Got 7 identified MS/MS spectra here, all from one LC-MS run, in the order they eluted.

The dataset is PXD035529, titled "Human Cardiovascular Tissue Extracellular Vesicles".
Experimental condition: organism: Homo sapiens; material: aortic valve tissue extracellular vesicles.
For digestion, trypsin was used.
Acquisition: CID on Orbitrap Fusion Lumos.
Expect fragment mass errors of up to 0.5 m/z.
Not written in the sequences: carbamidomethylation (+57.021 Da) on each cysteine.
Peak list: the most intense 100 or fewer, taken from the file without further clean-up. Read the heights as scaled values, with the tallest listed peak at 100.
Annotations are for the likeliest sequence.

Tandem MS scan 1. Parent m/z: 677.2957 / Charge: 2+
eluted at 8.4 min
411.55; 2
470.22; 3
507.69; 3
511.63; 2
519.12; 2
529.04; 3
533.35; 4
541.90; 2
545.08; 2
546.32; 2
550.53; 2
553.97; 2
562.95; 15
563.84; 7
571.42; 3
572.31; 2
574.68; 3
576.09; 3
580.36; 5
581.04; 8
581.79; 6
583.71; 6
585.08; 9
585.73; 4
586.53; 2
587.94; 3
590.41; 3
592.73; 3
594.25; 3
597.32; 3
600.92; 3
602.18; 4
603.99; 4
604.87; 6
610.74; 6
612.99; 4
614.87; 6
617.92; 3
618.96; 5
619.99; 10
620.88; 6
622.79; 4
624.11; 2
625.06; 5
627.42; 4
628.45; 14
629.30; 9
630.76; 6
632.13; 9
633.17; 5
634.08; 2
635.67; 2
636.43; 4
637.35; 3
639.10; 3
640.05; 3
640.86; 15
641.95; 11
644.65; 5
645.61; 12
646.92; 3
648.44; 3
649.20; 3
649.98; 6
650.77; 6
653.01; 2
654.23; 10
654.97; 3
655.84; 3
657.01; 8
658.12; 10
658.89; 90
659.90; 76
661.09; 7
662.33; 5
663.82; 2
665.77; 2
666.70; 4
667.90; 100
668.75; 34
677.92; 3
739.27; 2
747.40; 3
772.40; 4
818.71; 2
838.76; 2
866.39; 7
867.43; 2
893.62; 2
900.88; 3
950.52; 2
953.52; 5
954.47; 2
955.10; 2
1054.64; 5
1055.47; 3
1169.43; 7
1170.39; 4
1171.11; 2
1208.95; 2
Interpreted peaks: y4 (533.35); y7 +GM[Oxidation]E (866.39); y10 +DTS (1169.43); y10(2+) (585.08); b9 (950.52); b5-18 (470.22); parent-18(2+) (667.90); y7 M+1 (867.43); y10 M+1 (1170.39)
Call: AIDTSGM[Oxidation]EEQEK
Probability correct: 0.99
Backbone bonds with an ion: 4 of 11

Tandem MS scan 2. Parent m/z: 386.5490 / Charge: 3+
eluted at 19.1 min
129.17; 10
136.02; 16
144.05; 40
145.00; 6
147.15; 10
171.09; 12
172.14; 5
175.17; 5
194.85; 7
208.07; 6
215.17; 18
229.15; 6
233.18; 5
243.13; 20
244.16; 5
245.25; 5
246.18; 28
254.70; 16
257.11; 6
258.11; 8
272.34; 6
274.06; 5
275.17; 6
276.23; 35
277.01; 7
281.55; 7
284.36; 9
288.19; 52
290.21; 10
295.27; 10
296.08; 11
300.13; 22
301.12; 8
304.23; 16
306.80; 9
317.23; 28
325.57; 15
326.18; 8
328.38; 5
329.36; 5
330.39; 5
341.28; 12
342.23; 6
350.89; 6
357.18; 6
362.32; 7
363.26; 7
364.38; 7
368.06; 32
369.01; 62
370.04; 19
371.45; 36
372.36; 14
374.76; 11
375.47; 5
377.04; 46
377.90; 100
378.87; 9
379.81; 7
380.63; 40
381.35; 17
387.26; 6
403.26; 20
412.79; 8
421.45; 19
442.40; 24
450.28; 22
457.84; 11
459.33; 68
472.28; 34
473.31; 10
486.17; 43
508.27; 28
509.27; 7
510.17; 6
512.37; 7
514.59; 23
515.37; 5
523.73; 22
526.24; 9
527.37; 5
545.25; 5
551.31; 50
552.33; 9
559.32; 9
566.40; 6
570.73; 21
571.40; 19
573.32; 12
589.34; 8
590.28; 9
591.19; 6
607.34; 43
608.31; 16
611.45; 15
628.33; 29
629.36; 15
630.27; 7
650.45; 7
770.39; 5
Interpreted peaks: y1 +K (147.15); y2 +V (246.18); y3 +A (317.23); y5 +YA (551.31); y5(2+) (276.23); y6 +V (650.45); y6(2+) (326.18); b4 (508.27); b4(2+) (254.70); b5 +V (607.34); b5(2+) (304.23); b6 +Y (770.39); b7(2+) +A (421.45); y2-17 (229.15); b5-18 (589.34); b5-18(2+) (295.27); parent-18(3+) (380.63); Imm-Y (136.02); b4 M+1 (509.27); y5 M+1 (552.33); b5 M+1 (608.31)
Call: QHLEVYAAVK
Probability correct: 0.99
Backbone bonds with an ion: 6 of 9

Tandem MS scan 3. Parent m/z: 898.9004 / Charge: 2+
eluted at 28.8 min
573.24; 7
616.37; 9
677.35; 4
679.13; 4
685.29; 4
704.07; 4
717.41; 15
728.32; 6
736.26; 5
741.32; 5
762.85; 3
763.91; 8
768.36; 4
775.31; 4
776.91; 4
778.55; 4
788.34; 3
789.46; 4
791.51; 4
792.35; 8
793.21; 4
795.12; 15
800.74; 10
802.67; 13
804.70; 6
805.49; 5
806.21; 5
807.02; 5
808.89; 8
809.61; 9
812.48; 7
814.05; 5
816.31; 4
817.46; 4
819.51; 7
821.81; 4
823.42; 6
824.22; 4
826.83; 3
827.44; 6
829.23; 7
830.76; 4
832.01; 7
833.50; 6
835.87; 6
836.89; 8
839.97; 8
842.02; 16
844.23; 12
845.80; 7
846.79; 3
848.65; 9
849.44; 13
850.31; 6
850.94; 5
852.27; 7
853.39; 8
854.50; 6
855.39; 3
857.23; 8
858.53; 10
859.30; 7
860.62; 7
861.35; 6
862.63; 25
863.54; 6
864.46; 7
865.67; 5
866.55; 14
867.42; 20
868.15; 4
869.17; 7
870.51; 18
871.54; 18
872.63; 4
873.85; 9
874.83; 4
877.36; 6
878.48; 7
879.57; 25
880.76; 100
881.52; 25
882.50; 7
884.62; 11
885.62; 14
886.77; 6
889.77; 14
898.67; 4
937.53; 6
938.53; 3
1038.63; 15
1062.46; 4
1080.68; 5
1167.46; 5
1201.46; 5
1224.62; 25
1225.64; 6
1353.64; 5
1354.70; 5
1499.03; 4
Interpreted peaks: y5 (616.37); y6 +T (717.41); y8 +GY (937.53); y9 +T (1038.63); y11 +GE (1224.62); y12 +E (1353.64); b5 (573.24); b7-18 (741.32); b10-18 (1062.46); parent-18(2+) (889.77); y8 M+1 (938.53); y11 M+1 (1225.64)
Call: EDAQEGETGYTLQEAR
Probability correct: 0.99
Backbone bonds with an ion: 6 of 15

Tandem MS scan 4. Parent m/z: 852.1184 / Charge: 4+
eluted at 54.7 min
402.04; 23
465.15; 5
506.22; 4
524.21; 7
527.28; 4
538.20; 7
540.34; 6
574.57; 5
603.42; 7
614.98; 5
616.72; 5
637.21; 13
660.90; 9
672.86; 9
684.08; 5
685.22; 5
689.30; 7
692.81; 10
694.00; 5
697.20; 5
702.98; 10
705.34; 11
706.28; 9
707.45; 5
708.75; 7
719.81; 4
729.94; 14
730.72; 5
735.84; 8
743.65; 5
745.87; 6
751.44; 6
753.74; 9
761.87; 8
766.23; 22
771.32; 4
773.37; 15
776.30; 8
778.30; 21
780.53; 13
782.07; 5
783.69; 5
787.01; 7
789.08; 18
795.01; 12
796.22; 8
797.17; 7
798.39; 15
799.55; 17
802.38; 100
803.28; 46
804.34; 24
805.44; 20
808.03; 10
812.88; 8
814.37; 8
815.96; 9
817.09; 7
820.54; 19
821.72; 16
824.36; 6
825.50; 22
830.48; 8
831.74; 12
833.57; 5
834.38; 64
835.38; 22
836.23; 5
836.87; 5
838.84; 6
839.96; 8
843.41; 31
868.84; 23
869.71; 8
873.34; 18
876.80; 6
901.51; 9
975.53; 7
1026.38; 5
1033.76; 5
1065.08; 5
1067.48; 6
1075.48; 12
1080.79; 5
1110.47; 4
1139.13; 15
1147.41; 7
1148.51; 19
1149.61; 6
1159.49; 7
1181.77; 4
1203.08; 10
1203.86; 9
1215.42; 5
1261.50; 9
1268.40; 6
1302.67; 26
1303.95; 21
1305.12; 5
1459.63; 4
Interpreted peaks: y6 (705.34); y7 +P (802.38); y8 +A (873.34); y19(2+) (1067.48); y21(3+) +M[Oxidation]D (799.55); b5 (524.21); b6 +L (637.21); b7 +E (766.23); b13(2+) (729.94); b14(2+) +P (778.30); b19(2+) (1065.08); b21(2+) +FE (1203.08); b23(2+) +QA (1302.67); b23(3+) (868.84); y7 M+1 (803.28)
Call: TDHVALEDEM[Oxidation]DADPSFHDSFEQAPPEFQGK
Probability correct: 0.90
Backbone bonds with an ion: 12 of 29

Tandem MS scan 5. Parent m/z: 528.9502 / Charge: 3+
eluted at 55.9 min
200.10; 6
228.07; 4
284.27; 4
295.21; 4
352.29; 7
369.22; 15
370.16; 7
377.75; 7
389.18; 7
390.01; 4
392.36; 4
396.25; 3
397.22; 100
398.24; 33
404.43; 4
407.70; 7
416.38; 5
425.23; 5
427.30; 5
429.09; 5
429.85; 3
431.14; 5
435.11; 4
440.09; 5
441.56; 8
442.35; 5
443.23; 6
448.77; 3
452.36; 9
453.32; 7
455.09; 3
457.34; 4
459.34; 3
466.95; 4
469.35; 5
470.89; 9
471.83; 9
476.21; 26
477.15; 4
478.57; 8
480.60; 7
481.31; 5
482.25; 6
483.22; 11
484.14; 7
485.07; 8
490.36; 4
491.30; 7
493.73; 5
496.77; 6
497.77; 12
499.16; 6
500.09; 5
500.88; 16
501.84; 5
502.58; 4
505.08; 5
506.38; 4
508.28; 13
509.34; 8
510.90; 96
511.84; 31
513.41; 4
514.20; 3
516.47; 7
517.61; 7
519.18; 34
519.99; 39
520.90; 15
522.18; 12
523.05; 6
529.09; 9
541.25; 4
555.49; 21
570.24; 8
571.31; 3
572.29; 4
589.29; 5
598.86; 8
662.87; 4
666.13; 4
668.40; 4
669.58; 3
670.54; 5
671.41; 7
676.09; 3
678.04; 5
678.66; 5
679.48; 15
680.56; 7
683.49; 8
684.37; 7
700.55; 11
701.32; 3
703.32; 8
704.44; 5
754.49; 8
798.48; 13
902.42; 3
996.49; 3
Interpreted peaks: y4 (389.18); y5 +S (476.21); y6 +L (589.29); y7 +N (703.32); y9 +AQ (902.42); y10(2+) +L (508.28); y13(2+) +QDV (679.48); b2 +NI (228.07); b5 +QDV (570.24); b6 +L (683.49); b7 +A (754.49); b8(2+) +Q (441.56); b9 +N (996.49); b10(2+) +L (555.49); b11(2+) +S (598.86); y5 M+1 (477.15)
Call: NIQDVLAQNLSGGQK
Probability correct: 0.99
Backbone bonds with an ion: 8 of 14

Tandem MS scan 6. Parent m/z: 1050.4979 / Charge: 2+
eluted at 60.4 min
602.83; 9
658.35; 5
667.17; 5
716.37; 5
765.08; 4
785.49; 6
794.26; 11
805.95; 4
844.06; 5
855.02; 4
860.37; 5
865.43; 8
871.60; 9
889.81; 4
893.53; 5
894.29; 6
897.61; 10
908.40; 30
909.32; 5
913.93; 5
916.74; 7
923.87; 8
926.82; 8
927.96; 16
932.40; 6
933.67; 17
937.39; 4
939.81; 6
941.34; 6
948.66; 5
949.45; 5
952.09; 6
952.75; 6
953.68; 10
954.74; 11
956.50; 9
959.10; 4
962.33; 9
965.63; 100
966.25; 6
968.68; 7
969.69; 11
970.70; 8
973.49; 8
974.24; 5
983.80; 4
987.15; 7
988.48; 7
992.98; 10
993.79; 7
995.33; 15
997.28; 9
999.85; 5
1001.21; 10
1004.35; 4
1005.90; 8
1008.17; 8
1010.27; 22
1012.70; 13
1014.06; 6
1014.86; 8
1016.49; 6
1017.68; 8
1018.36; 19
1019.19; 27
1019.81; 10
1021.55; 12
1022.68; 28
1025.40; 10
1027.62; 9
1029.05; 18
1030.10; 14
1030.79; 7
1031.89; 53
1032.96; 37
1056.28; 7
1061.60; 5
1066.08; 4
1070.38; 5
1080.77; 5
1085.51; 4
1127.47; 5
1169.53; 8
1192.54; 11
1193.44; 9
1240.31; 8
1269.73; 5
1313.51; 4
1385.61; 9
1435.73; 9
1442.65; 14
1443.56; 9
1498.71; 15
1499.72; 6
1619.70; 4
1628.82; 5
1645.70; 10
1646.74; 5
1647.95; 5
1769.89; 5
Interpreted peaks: y8 (794.26); y9 +N (908.40); y10 +I (1021.55); y12 +TF (1269.73); y14 +ND (1498.71); y15 +F (1645.70); b7 (716.37); b9 +DT (932.40); b11 +FI (1192.54); y10-17 (1004.35); b16-17 (1619.70); y9 M+1 (909.32); b11 M+1 (1193.44); y14 M+1 (1499.72); y15 M+1 (1646.74)
Call: AAQALFNDTFINGDSATESK
Probability correct: 0.90
Backbone bonds with an ion: 8 of 19

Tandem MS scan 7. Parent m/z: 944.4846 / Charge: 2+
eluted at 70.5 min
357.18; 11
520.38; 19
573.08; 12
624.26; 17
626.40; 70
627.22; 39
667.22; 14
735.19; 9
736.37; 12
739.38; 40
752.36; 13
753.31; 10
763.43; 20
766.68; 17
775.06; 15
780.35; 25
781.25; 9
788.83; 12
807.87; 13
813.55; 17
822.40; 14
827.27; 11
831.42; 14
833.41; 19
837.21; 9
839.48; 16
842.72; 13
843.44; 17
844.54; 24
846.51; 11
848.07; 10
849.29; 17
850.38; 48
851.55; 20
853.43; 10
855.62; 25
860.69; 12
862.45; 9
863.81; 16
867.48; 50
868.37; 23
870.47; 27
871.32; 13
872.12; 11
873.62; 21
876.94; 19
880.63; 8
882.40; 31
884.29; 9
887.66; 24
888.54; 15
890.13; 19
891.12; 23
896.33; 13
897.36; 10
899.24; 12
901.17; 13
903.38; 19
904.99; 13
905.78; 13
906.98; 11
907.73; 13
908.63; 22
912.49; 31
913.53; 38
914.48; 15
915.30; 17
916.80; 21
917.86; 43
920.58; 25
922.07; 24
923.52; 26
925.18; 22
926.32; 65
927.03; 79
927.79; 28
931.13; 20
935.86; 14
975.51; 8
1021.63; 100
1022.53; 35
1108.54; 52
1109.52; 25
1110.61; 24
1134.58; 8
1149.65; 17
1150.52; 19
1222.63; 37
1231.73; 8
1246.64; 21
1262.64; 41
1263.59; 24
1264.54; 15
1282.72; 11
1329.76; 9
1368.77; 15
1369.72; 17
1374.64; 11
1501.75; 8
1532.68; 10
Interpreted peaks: y5 (626.40); y6 +L (739.38); y9 +PGQ (1021.63); y10 +S (1108.54); y12 +FL (1368.77); y15(2+) +ELY (887.66); b3 +NEL (357.18); b4 +Y (520.38); b5 +F (667.22); b6 +L (780.35); b10 (1149.65); b11 +L (1262.64); b6-17 (763.43); b7-17 (850.38); a6 (752.36); a7 (839.48); y7 or b7 (867.48); b6 M+1 (781.25); b7-17 M+1 (851.55); y9 M+1 (1022.53); y10 M+1 (1109.52); b11 M+1 (1263.59); y12 M+1 (1369.72)
Call: NELYFLSPGQLPQEPR
Probability correct: 0.99
Backbone bonds with an ion: 8 of 15